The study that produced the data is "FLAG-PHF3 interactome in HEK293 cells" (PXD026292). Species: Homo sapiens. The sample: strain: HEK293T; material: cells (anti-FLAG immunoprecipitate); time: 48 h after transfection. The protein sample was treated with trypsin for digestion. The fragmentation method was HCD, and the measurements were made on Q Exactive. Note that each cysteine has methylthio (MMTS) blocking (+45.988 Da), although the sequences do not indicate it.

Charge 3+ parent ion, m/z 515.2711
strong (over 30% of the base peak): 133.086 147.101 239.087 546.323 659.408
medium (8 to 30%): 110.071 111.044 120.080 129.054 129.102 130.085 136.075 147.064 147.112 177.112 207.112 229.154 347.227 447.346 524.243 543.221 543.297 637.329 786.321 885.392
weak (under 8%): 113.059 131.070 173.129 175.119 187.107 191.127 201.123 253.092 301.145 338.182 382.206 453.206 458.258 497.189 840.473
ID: SLHDALCVLAQTVK
Posterior probability: 99%
Next best: -
PTMs: only the fixed ones; Elemental formula: C66H114N18O20S2; Backbone bonds with an ion: 10 of 13; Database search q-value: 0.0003; Measured neutral mass: 1542.791 Da; Residues the ladder does not order: S1-L2, A10-Q11, T12-V13
Annotated peaks: 546.323: y5, 659.408: y6, 786.321: b7, 229.154: y2-NH3, 129.102: y1-H2O, 637.329: b6, 147.112: y1, 524.243: b5, 110.071: H immonium, 347.227: y3, 885.392: b8, 130.085: y1-NH3, 453.206: b4, 458.258: y4-NH3, 201.123: b2, 253.092: int HD, 338.182: b3, 173.129: a2